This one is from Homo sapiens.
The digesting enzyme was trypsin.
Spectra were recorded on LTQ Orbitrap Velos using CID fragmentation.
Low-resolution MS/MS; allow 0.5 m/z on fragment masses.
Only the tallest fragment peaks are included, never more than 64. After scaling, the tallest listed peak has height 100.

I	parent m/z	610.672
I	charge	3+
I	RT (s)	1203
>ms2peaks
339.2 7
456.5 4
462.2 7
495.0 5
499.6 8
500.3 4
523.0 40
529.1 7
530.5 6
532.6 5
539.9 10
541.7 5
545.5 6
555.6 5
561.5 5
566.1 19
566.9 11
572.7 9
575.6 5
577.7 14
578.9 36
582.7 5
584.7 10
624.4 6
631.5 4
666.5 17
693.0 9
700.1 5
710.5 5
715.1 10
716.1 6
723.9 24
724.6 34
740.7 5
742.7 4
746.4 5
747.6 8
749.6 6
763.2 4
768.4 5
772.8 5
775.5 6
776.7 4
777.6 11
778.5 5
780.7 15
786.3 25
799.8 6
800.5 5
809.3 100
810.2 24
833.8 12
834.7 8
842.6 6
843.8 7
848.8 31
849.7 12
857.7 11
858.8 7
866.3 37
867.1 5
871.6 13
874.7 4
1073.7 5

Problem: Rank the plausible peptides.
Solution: VNGLDESKIKDKNELK
Confidence in the match: 0.99

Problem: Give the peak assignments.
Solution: 631.5 = y5 | 746.4 = y6 | 874.7 = y7 | 666.5 = y11++ | 723.9 = y12++ | 780.7 = y13++ | 809.3 = y14++ | 539.9 = y14+++ | 866.3 = y15++ | 577.7 = y15+++ | 786.3 = b14++ | 842.6 = b15++ | 715.1 = y12-H2O++ or b7